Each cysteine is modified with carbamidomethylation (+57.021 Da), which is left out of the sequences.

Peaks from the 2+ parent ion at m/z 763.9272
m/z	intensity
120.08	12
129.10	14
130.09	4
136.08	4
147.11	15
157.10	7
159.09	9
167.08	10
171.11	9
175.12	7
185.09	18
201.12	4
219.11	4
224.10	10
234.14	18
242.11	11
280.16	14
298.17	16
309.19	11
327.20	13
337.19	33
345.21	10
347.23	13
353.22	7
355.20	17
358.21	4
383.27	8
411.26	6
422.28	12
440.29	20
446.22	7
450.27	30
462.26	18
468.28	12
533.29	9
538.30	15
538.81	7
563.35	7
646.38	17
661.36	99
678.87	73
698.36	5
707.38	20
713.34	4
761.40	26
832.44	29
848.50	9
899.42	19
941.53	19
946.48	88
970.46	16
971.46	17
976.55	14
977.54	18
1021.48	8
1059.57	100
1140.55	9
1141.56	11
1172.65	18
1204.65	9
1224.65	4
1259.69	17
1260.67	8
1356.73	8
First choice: IGPSILNADLADLSK (almost certain, 99%)
Modified residues: none; Elemental formula: C67H115N17O23; Precursor mass error: +3.1 ppm; Share of listed intensity explained: 68%; Bonds covered: 14 of 14; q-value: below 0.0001; Protein's organism: Nezara viridula; Neutral mass: 1525.840 Da
Identified fragments:
y1-H2O 129.10
y1-NH3 130.09
y1 147.11
internal PS-CO 157.10
internal PS-H2O 167.08
b2 171.11
internal PS 185.09
internal SI 201.12
internal GPS-H2O 224.10
y2 234.14
internal GPS 242.11
internal PSI-H2O 280.16
internal PSI 298.17
a4 327.20
b4-H2O 337.19
y3 347.23
b4 355.20
internal PSIL 411.26
a5 440.29
b5-H2O 450.27
y4 462.26
b5 468.28
y5 533.29
b6-H2O 563.35
y6 646.38
y13^2+ 678.87
y14^2+ 707.38
y7 761.40
y8 832.44
y9 946.48
b10-H2O 976.55
b10-NH3 977.54
y10 1059.57
y11 1172.65
y12 1259.69
y13 1356.73

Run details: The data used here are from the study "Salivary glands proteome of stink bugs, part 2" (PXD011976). Species of origin: Nezara viridula. The sample: material: salivary glands; sex and stage: mature female; extract: soluble protein extract, trypsin digest. Enzyme used for proteolysis: trypsin. Which instrument? Q Exactive Plus.